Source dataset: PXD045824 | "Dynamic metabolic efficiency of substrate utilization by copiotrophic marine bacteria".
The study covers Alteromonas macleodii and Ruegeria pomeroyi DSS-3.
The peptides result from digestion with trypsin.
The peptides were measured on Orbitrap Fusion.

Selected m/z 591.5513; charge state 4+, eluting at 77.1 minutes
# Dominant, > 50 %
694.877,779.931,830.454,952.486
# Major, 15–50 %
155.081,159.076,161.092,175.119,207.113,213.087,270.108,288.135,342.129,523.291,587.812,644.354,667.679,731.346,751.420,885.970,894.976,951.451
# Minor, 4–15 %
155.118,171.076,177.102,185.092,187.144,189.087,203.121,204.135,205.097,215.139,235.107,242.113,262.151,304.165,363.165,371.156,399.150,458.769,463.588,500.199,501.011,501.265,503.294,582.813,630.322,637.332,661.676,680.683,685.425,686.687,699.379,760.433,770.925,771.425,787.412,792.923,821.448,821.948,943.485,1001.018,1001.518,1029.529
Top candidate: ASFGPDETGLTLEERKELQSR (0.99)
Formula: C100H163N29O37
Calculated mass: 2362.1765 Da
Bonds covered: 17 of 20
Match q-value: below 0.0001
Taxon: Ruegeria pomeroyi
Neutral mass: 2362.176 Da
Order taken from the database: A1-S2, K16-E17, L18-Q19
Matched peaks: y1 at 175.12, y2 at 262.15, y4 at 503.29, y6 at 760.43, y7++ at 458.77, y8++ at 523.29, y9++ at 587.81, y10++ at 644.35, y11++ at 694.88, y11+++ at 463.59, y12++ at 751.42, y13++ at 779.93, y14++ at 830.45, y15++ at 894.98, y16++ at 952.49, y17++ at 1001.02, y17+++ at 667.68, y18++ at 1029.53, y18+++ at 686.69, b2 at 159.08, b4 at 363.17, y13-H2O++ at 770.93, y13-NH3++ at 771.43, y14-H2O++ at 821.45, y14-NH3++ at 821.95, y15-H2O++ at 885.97, y16-H2O++ at 943.49, b3-H2O at 288.14, internal GP at 155.08, internal FG-CO at 177.10, internal PD-CO at 185.09, internal LT-CO at 187.14, internal FG at 205.10, internal SF-CO at 207.11, internal PD at 213.09, internal LT at 215.14, internal SF at 235.11, internal GPD at 270.11, internal PDE at 342.13, internal GPDE at 399.15, internal PDETG at 500.20, y17++ iso1 at 1001.52